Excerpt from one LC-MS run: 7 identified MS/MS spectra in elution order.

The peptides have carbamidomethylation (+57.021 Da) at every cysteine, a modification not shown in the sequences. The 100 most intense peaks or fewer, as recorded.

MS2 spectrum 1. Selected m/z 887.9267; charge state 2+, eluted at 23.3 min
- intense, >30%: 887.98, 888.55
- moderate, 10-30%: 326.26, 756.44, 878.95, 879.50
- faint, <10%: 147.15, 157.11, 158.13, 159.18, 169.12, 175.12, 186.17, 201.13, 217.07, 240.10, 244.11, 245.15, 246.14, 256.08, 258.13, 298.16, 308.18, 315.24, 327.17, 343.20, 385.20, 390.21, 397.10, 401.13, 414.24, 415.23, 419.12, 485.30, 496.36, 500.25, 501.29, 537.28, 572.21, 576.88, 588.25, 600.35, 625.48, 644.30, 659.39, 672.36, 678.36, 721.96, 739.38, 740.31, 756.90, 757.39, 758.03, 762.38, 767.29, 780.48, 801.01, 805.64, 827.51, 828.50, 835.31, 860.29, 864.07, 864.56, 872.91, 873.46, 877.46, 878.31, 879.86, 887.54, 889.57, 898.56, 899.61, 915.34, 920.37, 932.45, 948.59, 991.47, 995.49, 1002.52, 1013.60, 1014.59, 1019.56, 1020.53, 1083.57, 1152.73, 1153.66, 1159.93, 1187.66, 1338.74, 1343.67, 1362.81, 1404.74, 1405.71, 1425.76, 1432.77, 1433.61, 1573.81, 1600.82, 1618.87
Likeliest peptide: SSSASWRDAAPASSAPAR [near certain, 99%]
Modified residues: none; Elemental formula: C73H115N25O27; Bonds covered: 9 of 17
Identified fragments:
246.14: y2
343.20: y3
659.39: y7
756.44: y8
827.51: y9
898.56: y10
1013.60: y11
721.96: y14^2+
762.38: b7
877.46: b8
948.59: b9
1019.56: b10
1187.66: b12
1432.77: b15
326.26: y3-NH3
1338.74: y13-NH3
1425.76: y14-NH3
157.11: b2-H2O
244.11: b3-H2O
315.24: b4-H2O
1002.52: b10-NH3
1343.67: b14-H2O
147.15: a2
878.95: parent-H2O^2+
159.18: immonium W
828.50: y9 isotope
878.31: b8 isotope
899.61: y10 isotope
1020.53: b10 isotope
1433.61: b15 isotope

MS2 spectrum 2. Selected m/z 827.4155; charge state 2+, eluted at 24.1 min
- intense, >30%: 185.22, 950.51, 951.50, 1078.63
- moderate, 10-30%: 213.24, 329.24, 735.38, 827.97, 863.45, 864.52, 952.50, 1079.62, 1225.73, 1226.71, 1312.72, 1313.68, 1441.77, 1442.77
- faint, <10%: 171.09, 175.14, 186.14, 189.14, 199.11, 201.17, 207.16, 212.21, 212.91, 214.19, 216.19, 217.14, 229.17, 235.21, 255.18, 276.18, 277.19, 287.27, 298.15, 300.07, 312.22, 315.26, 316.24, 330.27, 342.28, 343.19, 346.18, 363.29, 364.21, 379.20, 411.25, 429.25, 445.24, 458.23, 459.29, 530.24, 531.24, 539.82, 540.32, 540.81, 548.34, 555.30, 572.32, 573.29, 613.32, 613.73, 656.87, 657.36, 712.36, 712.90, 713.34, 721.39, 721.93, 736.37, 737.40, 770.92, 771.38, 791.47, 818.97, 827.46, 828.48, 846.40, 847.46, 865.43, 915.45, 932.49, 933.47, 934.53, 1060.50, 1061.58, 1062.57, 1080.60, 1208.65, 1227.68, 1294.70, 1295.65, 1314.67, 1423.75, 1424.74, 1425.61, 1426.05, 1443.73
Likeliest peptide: LVESFKSQYNEGPR [near certain, 99%]
Modified residues: none; Elemental formula: C73H112N20O24; Bonds covered: 12 of 13
Identified fragments:
175.14: y1
329.24: y3
458.23: y4
572.32: y5
735.38: y6
863.45: y7
950.51: y8
1078.63: y9
539.82: y9^2+
1225.73: y10
1312.72: y11
656.87: y11^2+
1441.77: y12
721.39: y12^2+
770.92: y13^2+
213.24: b2
342.28: b3
429.25: b4
791.47: b7
255.18: y2-NH3
312.22: y3-NH3
555.30: y5-NH3
846.40: y7-NH3
932.49: y8-H2O
933.47: y8-NH3
1061.58: y9-NH3
1208.65: y10-NH3
1294.70: y11-H2O
1295.65: y11-NH3
1423.75: y12-H2O
1424.74: y12-NH3
411.25: b4-H2O
185.22: a2
548.34: a5
573.29: y5 isotope
736.37: y6 isotope
847.46: y7-NH3 isotope
864.52: y7 isotope
934.53: y8-NH3 isotope
951.50: y8 isotope
1062.57: y9-NH3 isotope
1079.62: y9 isotope
1226.71: y10 isotope
1313.68: y11 isotope
1425.61: y12-NH3 isotope
1442.77: y12 isotope

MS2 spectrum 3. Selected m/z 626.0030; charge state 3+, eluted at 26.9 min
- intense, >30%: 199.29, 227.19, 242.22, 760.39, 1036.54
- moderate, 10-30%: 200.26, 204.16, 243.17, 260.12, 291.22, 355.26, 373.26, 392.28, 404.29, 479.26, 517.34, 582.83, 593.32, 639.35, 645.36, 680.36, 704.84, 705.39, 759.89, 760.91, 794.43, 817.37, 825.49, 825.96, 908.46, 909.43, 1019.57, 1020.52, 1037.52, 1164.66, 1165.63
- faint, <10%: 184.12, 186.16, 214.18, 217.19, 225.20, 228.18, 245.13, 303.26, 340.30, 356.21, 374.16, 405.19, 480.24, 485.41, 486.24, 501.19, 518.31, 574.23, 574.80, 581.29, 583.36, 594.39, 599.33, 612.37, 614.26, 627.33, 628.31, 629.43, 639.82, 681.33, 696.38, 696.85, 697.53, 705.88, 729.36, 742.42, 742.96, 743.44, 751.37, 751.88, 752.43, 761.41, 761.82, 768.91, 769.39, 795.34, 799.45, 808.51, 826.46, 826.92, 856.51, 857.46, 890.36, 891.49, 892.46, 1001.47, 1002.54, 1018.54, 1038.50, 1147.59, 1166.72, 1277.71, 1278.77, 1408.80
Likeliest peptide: LLIQMLKQNNSNSTSGK [near certain, 99%]
Modified residues: none; Elemental formula: C78H138N24O27S; Bonds covered: 14 of 16
Identified fragments:
204.16: y2
291.22: y3
392.28: y4
479.26: y5
593.32: y6
680.36: y7
794.43: y8
908.46: y9
1036.54: y10
1164.66: y11
582.83: y11^2+
1277.71: y12
639.35: y12^2+
1408.80: y13
704.84: y13^2+
768.91: y14^2+
825.49: y15^2+
227.19: b2
340.30: b3
599.33: b5
742.96: b13^2+
186.16: y2-H2O
1018.54: y10-H2O
1147.59: y11-NH3
759.89: y14-H2O^2+
856.51: b16-H2O^2+
199.29: a2
480.24: y5 isotope
681.33: y7 isotope
795.34: y8 isotope
909.43: y9 isotope
1037.52: y10 isotope
1165.63: y11 isotope
1278.77: y12 isotope

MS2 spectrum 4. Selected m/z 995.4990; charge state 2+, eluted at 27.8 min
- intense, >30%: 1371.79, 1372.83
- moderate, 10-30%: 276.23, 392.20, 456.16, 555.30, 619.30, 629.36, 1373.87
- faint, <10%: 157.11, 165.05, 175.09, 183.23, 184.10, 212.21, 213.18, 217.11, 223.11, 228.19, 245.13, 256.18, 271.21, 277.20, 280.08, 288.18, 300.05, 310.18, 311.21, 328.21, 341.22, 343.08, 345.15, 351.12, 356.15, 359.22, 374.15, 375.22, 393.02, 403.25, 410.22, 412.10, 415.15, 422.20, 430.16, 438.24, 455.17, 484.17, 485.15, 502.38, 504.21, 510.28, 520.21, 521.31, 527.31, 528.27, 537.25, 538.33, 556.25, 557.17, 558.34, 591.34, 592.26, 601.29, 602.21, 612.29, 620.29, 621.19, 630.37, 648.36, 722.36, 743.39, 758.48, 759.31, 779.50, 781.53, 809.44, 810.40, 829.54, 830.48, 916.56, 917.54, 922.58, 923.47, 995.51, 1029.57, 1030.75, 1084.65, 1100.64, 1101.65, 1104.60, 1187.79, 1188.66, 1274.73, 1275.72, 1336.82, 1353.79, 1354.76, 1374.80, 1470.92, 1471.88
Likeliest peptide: DEM[Oxidation]KVPSSALSAEAQAALR [near certain, 99%]
Modified residues: oxidation on M3; Elemental formula: C82H140N24O31S; Bonds covered: 14 of 18
Identified fragments:
175.09: y1
359.22: y3
629.36: y6
758.48: y7
829.54: y8
916.56: y9
1029.57: y10
1100.64: y11
1187.79: y12
1274.73: y13
1371.79: y14
1470.92: y15
245.13: b2
392.20: b3
520.21: b4
619.30: b5
1353.79: y14-H2O
374.15: b3-H2O
601.29: b5-H2O
217.11: a2
591.34: a5
393.02: b3 isotope
521.31: b4 isotope
620.29: b5 isotope
630.37: y6 isotope
759.31: y7 isotope
830.48: y8 isotope
917.54: y9 isotope
1030.75: y10 isotope
1101.65: y11 isotope
1188.66: y12 isotope
1275.72: y13 isotope
1372.83: y14 isotope
1471.88: y15 isotope

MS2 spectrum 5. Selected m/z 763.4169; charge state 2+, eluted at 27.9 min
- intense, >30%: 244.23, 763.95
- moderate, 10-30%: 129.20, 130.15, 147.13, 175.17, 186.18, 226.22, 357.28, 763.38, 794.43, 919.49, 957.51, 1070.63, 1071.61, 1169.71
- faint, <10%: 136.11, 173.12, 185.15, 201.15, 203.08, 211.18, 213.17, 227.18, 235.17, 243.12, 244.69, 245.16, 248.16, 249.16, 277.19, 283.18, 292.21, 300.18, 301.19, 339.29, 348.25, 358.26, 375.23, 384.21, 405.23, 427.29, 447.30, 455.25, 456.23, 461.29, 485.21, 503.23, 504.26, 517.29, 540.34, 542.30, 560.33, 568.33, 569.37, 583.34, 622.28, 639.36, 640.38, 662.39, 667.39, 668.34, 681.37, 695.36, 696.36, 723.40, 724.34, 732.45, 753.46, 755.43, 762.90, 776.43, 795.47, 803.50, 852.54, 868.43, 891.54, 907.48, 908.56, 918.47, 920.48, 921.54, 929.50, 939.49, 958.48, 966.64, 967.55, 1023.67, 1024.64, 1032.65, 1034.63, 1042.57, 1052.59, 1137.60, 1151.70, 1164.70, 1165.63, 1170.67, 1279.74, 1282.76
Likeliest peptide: TTDGKGYAYLVLPK [near certain, 99%]
Modified residues: none; Elemental formula: C71H112N16O21; Bonds covered: 11 of 13
Identified fragments:
147.13: y1
244.23: y2
357.28: y3
456.23: y4
732.45: y6
803.50: y7
966.64: y8
1023.67: y9
203.08: b2
375.23: b4
503.23: b5
560.33: b6
723.40: b7
794.43: b8
957.51: b9
1070.63: b10
1169.71: b11
1282.76: b12
129.20: y1-H2O
226.22: y2-H2O
339.29: y3-H2O
185.15: b2-H2O
186.18: b2-NH3
300.18: b3-H2O
485.21: b5-H2O
542.30: b6-H2O
776.43: b8-H2O
939.49: b9-H2O
1052.59: b10-H2O
175.17: a2
695.36: a7
929.50: a9
1042.57: a10
136.11: immonium Y
358.26: y3 isotope
724.34: b7 isotope
795.47: b8 isotope
958.48: b9 isotope
1024.64: y9 isotope
1071.61: b10 isotope
1170.67: b11 isotope

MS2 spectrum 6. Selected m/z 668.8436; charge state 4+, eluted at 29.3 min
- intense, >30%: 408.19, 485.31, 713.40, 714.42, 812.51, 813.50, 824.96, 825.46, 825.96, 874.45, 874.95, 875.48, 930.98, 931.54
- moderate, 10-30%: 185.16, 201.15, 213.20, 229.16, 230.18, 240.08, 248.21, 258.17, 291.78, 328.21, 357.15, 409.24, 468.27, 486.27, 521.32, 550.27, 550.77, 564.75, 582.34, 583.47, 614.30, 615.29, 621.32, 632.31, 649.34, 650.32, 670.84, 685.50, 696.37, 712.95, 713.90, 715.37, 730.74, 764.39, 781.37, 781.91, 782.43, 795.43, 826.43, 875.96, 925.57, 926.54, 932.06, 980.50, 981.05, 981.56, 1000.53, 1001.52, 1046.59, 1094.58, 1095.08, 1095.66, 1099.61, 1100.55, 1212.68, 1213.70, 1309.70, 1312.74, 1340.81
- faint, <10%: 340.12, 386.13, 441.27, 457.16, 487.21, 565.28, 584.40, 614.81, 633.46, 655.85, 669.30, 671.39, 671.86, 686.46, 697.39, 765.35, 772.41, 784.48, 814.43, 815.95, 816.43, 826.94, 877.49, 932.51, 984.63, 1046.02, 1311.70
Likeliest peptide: KQEVPMVIVSHDREFLDQLCTK [near certain, 99%]
Modified residues: only the fixed ones; Elemental formula: C116H190N32O36S2; Bonds covered: 15 of 21
Identified fragments:
248.21: y2
408.19: y3
521.32: y4
649.34: y5
764.39: y6
877.49: y7
1309.70: y10
712.95: y11^2+
781.37: y12^2+
874.45: y14^2+
930.98: y15^2+
980.50: y16^2+
1046.02: y17^2+
386.13: b3
485.31: b4
582.34: b5
291.78: b5^2+
713.40: b6
812.51: b7
925.57: b8
632.31: y5-NH3
772.41: y12-H2O^2+
468.27: b4-NH3
696.37: b6-NH3
795.43: b7-NH3
229.16: a2
784.48: a7
824.96: y13^2+ or b14^2+
1094.58: y18^2+ or b10-NH3
409.24: y3 isotope
486.27: b4 isotope
633.46: y5-NH3 isotope
650.32: y5 isotope
697.39: b6-NH3 isotope
765.35: y6 isotope
813.50: b7 isotope
926.54: b8 isotope

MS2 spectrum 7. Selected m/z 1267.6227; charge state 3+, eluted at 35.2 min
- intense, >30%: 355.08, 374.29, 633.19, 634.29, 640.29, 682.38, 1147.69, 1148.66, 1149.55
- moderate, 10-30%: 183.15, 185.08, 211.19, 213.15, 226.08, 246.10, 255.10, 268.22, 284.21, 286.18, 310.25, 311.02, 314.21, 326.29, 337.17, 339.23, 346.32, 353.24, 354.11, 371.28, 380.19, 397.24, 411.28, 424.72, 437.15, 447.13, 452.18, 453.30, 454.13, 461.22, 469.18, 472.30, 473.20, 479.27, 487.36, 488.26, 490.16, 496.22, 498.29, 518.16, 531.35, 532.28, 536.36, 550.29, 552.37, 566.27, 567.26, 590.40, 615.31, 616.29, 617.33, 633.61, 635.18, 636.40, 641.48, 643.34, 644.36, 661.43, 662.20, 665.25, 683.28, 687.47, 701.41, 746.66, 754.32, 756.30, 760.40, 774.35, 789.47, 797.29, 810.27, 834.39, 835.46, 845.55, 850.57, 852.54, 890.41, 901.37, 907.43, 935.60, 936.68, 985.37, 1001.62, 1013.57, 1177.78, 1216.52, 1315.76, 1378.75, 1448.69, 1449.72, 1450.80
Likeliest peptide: VNGGPAGEGLDPLYPGESFDPLGLADDPDTFAELKVK [very likely, 90%]
Modified residues: none; Elemental formula: C171H258N40O58; Bonds covered: 10 of 36
Identified fragments:
246.10: y2
374.29: y3
487.36: y4
687.47: y6
935.60: y8
1147.69: y10
1448.69: y13
496.22: b6
682.38: b8
852.54: b10
479.27: b6-NH3
397.24: a5
936.68: y8 isotope
1148.66: y10 isotope
1449.72: y13 isotope

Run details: Taxon: Chlamydomonas reinhardtii. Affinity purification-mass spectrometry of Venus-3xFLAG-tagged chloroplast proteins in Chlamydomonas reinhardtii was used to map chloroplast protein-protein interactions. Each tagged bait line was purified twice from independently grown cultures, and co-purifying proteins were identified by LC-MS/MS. Sample details: material: cells; genotype: expressing Venus-3xFLAG-tagged chloroplast protein; treatment: anti-FLAG affinity purification; medium: TP medium, air bubbling, 150 umol photons m-2 s-1 light; extract: FLAG pull-down eluate, in-gel tryptic digest. The proteins underwent trypsin digestion. Acquisition instrument: Orbitrap Fusion Lumos. Low-resolution MS/MS; allow 0.5 m/z on fragment masses.